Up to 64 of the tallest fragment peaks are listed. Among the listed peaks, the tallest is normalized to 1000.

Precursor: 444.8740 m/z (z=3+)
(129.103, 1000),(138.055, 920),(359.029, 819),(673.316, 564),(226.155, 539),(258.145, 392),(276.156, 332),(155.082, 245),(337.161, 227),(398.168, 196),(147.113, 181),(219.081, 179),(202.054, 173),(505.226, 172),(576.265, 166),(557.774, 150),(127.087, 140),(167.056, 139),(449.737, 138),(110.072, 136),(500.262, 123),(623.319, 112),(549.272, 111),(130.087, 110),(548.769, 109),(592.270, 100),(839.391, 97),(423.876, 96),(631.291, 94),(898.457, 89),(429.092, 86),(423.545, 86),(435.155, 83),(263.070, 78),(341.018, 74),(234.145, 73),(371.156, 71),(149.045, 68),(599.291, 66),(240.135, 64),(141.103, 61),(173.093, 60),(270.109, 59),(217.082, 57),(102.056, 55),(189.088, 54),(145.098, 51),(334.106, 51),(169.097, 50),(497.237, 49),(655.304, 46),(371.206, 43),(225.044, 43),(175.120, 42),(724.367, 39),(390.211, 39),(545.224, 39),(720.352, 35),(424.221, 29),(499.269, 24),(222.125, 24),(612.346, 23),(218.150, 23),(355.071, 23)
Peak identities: imm. E at 102.056, y1-H2O at 129.103, y1-NH3 at 130.087, y1 at 147.113, b2-CH4SO at 155.082, b2 at 219.081, y2-H2O at 258.145, b3-CH4SO at 270.109, y2 at 276.156, b3 at 334.106, y7++ at 337.161, b4-CH4SO at 371.156, int PAGGD at 398.168, parent-CH4SO+++ at 423.545, parent-CH4SO+++ M+1 at 423.876, b4 at 435.155, y9++ at 449.737, y10++ at 500.262, y5 at 505.226, y11-H2O++ at 548.769, y11-H2O++ M+1 at 549.272, y11++ at 557.774, y6 at 576.265, y12-CH4SO++ at 599.291, y12++ at 631.291, y7-H2O at 655.304, y7 at 673.316, y9 at 898.457
Top candidate: AM(+15.99)DTPKPAGGDEK (prob. 99%)
Mass error: -1.9 ppm
Backbone bonds with an ion: 9 of 12
Species: Homo sapiens

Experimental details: Taxonomy: Homo sapiens. Conditions of this sample: treatment: SP1 motif DNA; method: label-free; digestion: trypsin and LysC. Protease: trypsin. Peptides were fragmented with HCD.